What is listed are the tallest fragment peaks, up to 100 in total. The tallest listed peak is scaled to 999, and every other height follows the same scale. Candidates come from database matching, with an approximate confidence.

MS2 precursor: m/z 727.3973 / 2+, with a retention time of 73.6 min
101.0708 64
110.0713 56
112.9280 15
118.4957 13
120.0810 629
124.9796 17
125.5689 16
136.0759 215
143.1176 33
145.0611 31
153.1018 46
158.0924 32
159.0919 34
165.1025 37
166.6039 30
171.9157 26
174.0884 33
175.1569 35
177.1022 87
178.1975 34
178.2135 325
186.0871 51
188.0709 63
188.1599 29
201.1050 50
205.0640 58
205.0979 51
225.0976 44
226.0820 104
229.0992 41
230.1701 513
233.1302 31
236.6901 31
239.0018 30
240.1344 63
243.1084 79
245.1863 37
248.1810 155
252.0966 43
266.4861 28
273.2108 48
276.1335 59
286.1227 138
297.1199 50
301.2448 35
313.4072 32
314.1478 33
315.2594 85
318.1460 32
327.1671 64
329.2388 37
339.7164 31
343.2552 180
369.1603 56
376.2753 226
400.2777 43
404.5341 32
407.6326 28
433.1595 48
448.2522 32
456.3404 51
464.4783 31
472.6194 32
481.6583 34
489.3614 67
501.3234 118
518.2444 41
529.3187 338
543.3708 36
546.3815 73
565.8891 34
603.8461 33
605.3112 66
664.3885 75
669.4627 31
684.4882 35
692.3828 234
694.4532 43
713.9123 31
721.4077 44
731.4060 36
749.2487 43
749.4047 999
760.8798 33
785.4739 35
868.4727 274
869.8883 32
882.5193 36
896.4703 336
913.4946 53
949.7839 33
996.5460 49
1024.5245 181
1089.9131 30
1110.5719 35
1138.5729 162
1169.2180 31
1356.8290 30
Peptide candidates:
1) (tmt)-LGEYGFQNAIL (leaning)
2) (tmt)-LGEYGFQNALI (doubtful)
Leucine and isoleucine cannot be told apart here.
Ion assignments, assuming the first:
749.4047	b5
120.0810	immonium F
230.1701	tag ion
529.3187	b3
896.4703	b6
868.4727	a6
692.3828	b4
136.0759	immonium Y
1024.5245	b7
343.2552	b1
1138.5729	b8
501.3234	a3
177.1022	GF-CO internal
315.2594	a1
243.1084	QN internal
664.3885	a4
101.0708	immonium Q
276.1335	FQ internal
186.0871	NA internal
205.0979	GF internal
721.4077	a5
400.2777	b2
245.1863	y2
1110.5719	a8
314.1478	QNA internal
158.0924	NA-CO internal

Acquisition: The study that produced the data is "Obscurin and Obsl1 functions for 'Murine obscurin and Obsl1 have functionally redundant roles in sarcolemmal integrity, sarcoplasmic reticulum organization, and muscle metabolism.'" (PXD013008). Sampled organism(s): Mus musculus. Conditions of this sample: run type: fraction series; material: soleus muscle. Protease: trypsin. Fragmentation by HCD; spectra measured on LTQ Orbitrap Elite.